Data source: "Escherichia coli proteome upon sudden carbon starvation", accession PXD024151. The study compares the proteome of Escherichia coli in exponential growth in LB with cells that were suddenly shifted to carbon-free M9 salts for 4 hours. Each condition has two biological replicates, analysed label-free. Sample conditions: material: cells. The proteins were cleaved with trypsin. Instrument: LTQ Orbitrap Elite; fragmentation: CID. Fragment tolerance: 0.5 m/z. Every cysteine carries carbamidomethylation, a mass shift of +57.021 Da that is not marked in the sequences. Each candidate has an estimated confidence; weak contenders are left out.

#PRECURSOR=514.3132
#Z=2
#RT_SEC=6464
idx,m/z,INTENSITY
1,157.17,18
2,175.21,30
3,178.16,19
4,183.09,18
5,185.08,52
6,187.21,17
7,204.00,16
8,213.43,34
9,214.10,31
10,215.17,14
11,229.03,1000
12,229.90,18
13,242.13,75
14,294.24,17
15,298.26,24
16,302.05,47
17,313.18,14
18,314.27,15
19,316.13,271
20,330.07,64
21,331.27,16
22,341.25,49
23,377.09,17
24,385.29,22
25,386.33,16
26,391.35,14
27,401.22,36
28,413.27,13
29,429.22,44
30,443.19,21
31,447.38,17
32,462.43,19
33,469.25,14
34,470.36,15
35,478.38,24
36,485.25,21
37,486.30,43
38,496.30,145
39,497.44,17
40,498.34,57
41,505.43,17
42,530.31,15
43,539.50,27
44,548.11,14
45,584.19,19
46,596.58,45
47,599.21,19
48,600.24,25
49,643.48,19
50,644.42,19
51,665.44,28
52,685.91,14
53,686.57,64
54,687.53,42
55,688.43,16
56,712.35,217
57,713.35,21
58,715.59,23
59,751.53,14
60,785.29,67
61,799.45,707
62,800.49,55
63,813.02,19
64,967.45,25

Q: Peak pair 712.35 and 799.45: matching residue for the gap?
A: The distance between the peaks is 87.10, which fits the residue mass of serine (S), 87.03.

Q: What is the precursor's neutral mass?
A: Taking the proton mass 1.00728 off the m/z and then multiplying by 2 gives 1026.612 Da.

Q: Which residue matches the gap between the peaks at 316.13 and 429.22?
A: The residue mass of leucine or isoleucine (L/I) is 113.08, which matches the gap of 113.09.

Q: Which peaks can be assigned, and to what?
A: 229.03 y2, 316.13 y3, 429.22 y4, 385.29 b3, 498.34 b4, 712.35 b6, 799.45 b7, 713.35 b6 13C, 800.49 b7 13C

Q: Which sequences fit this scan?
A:
1. RVEITLSPL, 99%

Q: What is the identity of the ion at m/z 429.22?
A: m/z 429.22 is y4: the last 4 residues (LSPL), charge 1+.

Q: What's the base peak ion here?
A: The ion observed at m/z 229.03 is y2. It represents the last 2 residues (PL), charge 1+.

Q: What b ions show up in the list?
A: b3, b4, b6 and b7.